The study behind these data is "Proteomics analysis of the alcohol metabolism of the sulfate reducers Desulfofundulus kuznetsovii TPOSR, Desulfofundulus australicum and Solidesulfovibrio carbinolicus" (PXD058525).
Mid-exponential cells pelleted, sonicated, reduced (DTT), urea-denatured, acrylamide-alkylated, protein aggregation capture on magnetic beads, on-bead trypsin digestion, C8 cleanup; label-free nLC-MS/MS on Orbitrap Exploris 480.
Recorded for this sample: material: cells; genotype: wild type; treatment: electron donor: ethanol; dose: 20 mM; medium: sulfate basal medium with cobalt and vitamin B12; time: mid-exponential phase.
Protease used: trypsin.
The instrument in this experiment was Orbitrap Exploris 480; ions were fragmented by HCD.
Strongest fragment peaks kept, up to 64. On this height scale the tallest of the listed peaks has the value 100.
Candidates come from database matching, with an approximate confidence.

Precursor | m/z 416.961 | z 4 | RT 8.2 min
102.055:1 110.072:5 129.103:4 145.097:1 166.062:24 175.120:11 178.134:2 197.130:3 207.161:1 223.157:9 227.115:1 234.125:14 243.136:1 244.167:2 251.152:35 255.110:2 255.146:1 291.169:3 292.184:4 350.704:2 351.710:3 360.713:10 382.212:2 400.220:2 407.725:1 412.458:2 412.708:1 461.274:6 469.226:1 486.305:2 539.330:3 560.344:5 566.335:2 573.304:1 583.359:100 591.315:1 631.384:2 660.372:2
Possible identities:
* QIEMEAKETADKSGK	60%
Peak labels:
imm E: 102.055
y1-H2O: 129.103
y3: 291.169
parent-H2O++++: 412.458
parent-NH3++++: 412.708
y11-H2O++: 573.304